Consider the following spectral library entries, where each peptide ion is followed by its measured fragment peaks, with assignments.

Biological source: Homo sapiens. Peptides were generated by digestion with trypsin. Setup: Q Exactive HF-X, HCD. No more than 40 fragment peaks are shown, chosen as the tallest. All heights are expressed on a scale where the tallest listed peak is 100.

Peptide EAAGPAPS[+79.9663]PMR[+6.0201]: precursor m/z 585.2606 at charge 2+
mass=201.0880 int=19 annotation=b2
mass=226.1190 int=30 annotation=AGP internal
mass=254.1148 int=19 annotation=b3-18
mass=337.1466 int=25 annotation=y5^2+
mass=348.1913 int=17
mass=387.6772 int=12
mass=396.7091 int=15
mass=409.2328 int=22 annotation=y3
mass=415.1950 int=13
mass=421.1898 int=13 annotation=y7^2+
mass=425.2651 int=28
mass=439.2356 int=17
mass=442.6864 int=18
mass=453.8957 int=28
mass=454.2271 int=19
mass=459.9019 int=13
mass=460.2336 int=17
mass=486.5533 int=25
mass=486.7417 int=28
mass=486.8838 int=23
mass=487.2282 int=19
mass=487.7850 int=28
mass=488.2176 int=17
mass=494.2546 int=14
mass=495.7536 int=13
mass=496.7932 int=18
mass=507.2370 int=13
mass=518.2714 int=15
mass=535.7323 int=21
mass=536.7703 int=21
mass=543.2549 int=14
mass=562.3231 int=17
mass=574.2874 int=24
mass=575.3080 int=100 annotation=y5-98
mass=663.3715 int=19
mass=673.2833 int=30 annotation=y5
mass=743.3994 int=38 annotation=y7-98
mass=800.4202 int=24 annotation=y8-98
mass=841.3760 int=15 annotation=y7
mass=871.4558 int=12 annotation=y9-98
Confidence in the match: confident

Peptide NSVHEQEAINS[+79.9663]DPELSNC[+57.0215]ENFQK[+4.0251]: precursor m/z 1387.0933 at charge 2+
mass=270.1086 int=10
mass=426.2658 int=11 annotation=y3
mass=438.2105 int=23 annotation=b4
mass=540.3141 int=12 annotation=y4
mass=567.2526 int=25 annotation=b5
mass=695.3112 int=23 annotation=b6
mass=824.3558 int=31 annotation=b7
mass=829.3839 int=11 annotation=y6
mass=878.3665 int=8 annotation=b8-17
mass=895.3920 int=39 annotation=b8
mass=943.4312 int=12 annotation=y7
mass=944.4227 int=11
mass=991.4488 int=9 annotation=b9-17
mass=1008.4769 int=40 annotation=b9
mass=1030.4581 int=25 annotation=y8
mass=1122.5177 int=17 annotation=b10
mass=1143.5427 int=14 annotation=y9
mass=1188.5372 int=17
mass=1191.5393 int=10 annotation=b11-98
mass=1237.5238 int=9
mass=1289.5518 int=17
mass=1306.5686 int=37 annotation=b12-98
mass=1307.5702 int=39 annotation=b12-98 isotope
mass=1321.0917 int=9
mass=1329.6021 int=24
mass=1330.0933 int=46
mass=1338.6025 int=86
mass=1352.6217 int=17 annotation=y11-17
mass=1369.6387 int=76 annotation=y11
mass=1370.6396 int=100 annotation=y11 isotope
mass=1373.6313 int=9
mass=1379.0770 int=19
mass=1404.5471 int=19 annotation=b12
mass=1484.6772 int=10 annotation=y12
mass=1485.6599 int=13
mass=1554.6917 int=13
mass=1651.6973 int=10
mass=1667.7327 int=16 annotation=y14-98
mass=1668.7301 int=32 annotation=y14-98 isotope
mass=1852.8506 int=10
Confidence in the match: confident

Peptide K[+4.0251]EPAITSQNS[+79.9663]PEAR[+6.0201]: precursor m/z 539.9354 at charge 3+
mass=239.6401 int=7 annotation=y4^2+
mass=244.1600 int=11 annotation=b2-18
mass=252.1769 int=16 annotation=y2
mass=262.1710 int=8 annotation=b2
mass=282.1816 int=12 annotation=PAI internal
mass=319.1756 int=16
mass=331.1714 int=6 annotation=y6-98^2+
mass=363.2151 int=5
mass=365.2202 int=5
mass=375.2517 int=5
mass=381.2202 int=4 annotation=y3
mass=383.2296 int=6 annotation=PAIT internal
mass=386.6895 int=4
mass=406.7553 int=5
mass=417.1532 int=24
mass=420.7523 int=4
mass=421.2440 int=4 annotation=b8-18^2+
mass=430.2609 int=13 annotation=b4
mass=432.2523 int=4
mass=432.7561 int=6
mass=441.2661 int=100
mass=450.2711 int=29
mass=475.2558 int=5
mass=478.2726 int=31 annotation=y4
mass=481.2413 int=5
mass=490.2533 int=87
mass=526.2870 int=5
mass=531.2889 int=4
mass=543.3455 int=14 annotation=b5
mass=547.2938 int=13 annotation=y5-98
mass=563.3564 int=42
mass=626.3919 int=5
mass=644.3126 int=5
mass=646.3893 int=4
mass=661.3383 int=31 annotation=y6-98
mass=759.3146 int=6 annotation=y6
mass=772.3738 int=8
mass=789.3931 int=4 annotation=y7-98
mass=876.4203 int=6
mass=977.4744 int=5 annotation=y9-98
Confidence in the match: confident